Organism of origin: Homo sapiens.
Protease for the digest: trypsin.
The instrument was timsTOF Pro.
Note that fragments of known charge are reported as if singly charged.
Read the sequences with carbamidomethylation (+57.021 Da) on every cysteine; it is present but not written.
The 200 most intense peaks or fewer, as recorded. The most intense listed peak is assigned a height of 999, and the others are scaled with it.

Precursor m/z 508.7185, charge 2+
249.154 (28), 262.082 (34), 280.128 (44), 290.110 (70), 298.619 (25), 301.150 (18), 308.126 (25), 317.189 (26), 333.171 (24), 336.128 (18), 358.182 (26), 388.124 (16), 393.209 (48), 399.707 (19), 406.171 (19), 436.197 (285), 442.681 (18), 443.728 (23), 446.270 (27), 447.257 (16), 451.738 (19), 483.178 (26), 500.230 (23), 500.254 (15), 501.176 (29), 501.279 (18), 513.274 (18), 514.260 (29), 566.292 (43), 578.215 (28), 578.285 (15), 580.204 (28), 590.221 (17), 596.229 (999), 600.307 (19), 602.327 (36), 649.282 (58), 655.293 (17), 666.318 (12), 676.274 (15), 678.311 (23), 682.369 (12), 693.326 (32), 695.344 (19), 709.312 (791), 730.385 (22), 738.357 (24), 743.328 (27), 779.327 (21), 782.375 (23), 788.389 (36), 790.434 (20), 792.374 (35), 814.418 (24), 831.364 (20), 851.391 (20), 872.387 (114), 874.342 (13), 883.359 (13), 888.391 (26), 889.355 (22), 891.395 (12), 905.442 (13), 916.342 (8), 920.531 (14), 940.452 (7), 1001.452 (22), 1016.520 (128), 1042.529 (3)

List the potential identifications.
GSYLCTCR
Certainty: high

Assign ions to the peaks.
a3 280.13; b3-H2O 290.11; y4++ 298.62; b3 308.13; y3 436.20; y4-H2O 578.22; y4 596.23; y5 709.31; y6 872.39

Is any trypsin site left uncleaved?
It has none.

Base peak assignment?
Peak m/z 596.229 -> y4: the last 4 residues (CTCR), charge 1+.